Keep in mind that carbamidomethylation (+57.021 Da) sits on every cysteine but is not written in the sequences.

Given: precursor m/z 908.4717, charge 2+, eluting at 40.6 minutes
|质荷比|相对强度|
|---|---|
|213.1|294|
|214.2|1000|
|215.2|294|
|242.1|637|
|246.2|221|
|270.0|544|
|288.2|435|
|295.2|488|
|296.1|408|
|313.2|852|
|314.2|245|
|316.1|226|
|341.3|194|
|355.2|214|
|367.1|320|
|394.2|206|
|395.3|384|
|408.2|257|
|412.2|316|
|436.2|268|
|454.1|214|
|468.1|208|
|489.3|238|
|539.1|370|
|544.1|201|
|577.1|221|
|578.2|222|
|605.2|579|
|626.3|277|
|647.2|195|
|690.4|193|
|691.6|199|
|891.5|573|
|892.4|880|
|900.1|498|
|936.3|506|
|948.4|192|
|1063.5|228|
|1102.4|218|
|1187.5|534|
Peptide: QIAVVNEDTGVLSDEVK, 90%
Mods: none
Formula: C77H130N20O30
Calculated mass: 1814.9262 Da
Error: +1.5 ppm
Protein match: ESX secretion system protein YueB (yueB, O32101)
Precursor neutral mass: 1814.929 Da
Explained peaks: a2 = 214.2; b2 = 242.1; y2 = 246.2; b3-H2O = 295.2; b3 = 313.2; b4-H2O = 394.2; b4-NH3 = 395.3; b4 = 412.2; y5 = 577.1; y6 = 690.4

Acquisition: Material from Bacillus subtilis subsp. subtilis NCIB 3610 = ATCC 6051 = DSM 10 was analysed. Sample details: strain: NCIB 3610; material: pellicle biofilm cells; time: 32 h. For digestion, trypsin was used. The method of fragmentation was HCD. MS2 resolution: low (0.5 m/z tolerance).